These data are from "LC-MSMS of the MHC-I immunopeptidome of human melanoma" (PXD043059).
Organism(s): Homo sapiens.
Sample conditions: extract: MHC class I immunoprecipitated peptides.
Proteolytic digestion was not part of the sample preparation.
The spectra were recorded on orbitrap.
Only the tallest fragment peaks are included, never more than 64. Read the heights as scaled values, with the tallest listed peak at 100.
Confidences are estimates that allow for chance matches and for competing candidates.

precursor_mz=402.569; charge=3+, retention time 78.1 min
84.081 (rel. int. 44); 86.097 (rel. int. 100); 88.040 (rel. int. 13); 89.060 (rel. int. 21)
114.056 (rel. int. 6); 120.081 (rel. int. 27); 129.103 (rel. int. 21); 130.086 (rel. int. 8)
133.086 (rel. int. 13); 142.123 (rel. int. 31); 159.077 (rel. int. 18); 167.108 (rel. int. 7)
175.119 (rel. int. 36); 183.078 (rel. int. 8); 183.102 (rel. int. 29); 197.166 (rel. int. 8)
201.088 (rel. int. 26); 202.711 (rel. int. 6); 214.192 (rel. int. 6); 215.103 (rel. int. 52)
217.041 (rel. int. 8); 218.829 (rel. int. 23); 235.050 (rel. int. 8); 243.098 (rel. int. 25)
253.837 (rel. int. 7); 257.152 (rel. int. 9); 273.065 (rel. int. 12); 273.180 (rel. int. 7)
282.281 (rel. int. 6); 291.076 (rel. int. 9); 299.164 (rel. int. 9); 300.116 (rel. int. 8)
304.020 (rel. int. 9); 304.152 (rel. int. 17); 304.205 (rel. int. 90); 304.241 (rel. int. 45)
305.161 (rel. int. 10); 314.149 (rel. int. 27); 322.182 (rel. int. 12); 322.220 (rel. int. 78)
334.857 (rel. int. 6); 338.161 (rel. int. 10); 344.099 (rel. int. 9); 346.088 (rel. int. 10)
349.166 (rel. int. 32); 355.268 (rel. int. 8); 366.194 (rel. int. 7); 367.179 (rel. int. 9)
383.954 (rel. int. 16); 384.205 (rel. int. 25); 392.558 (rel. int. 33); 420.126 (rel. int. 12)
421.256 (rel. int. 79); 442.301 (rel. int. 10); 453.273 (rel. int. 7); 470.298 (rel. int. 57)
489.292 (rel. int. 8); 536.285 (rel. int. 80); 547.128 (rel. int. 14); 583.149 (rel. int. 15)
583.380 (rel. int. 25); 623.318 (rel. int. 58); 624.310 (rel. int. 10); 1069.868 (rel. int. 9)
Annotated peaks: 175.119 y1 +R, 322.182 y2 +F, 421.256 y3 +V, 536.285 y4 +D, 623.318 y5 +S, 355.268 b3 +KII, 470.298 b4 +D, 583.380 b5 +I, 305.161 y2-NH3, 453.273 b4-NH3, 214.192 a2, 442.301 a4, 84.081 immonium K-NH3, 86.097 immonium L/I, 88.040 immonium D, 120.081 immonium F
Plausible peptides:
1. KIIDISDVFR | confident, 99%
Modified residues: none
Bonds covered: 7 of 9
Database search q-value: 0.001
Protein's organism: Homo sapiens